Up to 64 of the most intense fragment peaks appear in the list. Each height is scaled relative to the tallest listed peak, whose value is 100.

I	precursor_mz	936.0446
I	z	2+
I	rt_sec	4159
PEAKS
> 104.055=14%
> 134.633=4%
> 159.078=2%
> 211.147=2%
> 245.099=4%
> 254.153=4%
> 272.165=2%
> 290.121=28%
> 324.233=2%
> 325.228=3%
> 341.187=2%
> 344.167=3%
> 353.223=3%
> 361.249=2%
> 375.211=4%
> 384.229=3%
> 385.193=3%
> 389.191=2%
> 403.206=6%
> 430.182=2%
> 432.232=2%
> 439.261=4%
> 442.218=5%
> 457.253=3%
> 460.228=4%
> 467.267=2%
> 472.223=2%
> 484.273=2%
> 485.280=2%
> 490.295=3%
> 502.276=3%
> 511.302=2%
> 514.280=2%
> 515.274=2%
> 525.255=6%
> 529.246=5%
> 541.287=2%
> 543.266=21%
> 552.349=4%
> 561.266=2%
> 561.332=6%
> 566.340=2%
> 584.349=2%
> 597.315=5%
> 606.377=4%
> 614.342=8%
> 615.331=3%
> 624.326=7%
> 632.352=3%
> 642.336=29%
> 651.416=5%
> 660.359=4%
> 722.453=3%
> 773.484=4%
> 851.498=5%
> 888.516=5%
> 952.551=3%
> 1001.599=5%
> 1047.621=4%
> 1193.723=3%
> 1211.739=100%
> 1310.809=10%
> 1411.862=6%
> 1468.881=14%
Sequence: TGMLGTVPIIDLVAETIK
Certainty: very high, 99%
Formula: C84H147N19O26S; Precursor error: +13.9 ppm; Intensity explained: 73%; Bonds covered: 12 of 17; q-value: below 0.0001; Residues whose order the peaks leave open: T1-G2, P8-I9, L12-V13, T16-K18
Ions assigned: y3 +TIK = 361.25; y4 +E = 490.30; y5 +A = 561.33; y7 +LV = 773.48; y8 +D = 888.52; y9 +I = 1001.60; y11 +PI = 1211.74; y11++ = 606.38; y12 +V = 1310.81; y13 +T = 1411.86; y14 +G = 1468.88; b2 +TG = 159.08; b3 +M = 290.12; b4 +L = 403.21; b5 +G = 460.23; y11-H2O = 1193.72; b4-H2O = 385.19; b5-H2O = 442.22; b6-H2O = 543.27; b7-H2O = 642.34; a4 = 375.21; a5 = 432.23; int PI = 211.15; int LGT-H2O = 254.15; int LGT = 272.17; int PII = 324.23; int PIID = 439.26; int PIIDL = 552.35; int PIIDLV = 651.42; M immonium = 104.06

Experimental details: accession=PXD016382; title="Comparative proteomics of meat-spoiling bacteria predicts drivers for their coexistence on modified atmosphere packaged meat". Recorded for this sample: material: bacterial cells; medium: meat simulation medium; time: exponential growth phase. Protease: trypsin. Spectra from Q Exactive HF-X, fragmentation method HCD.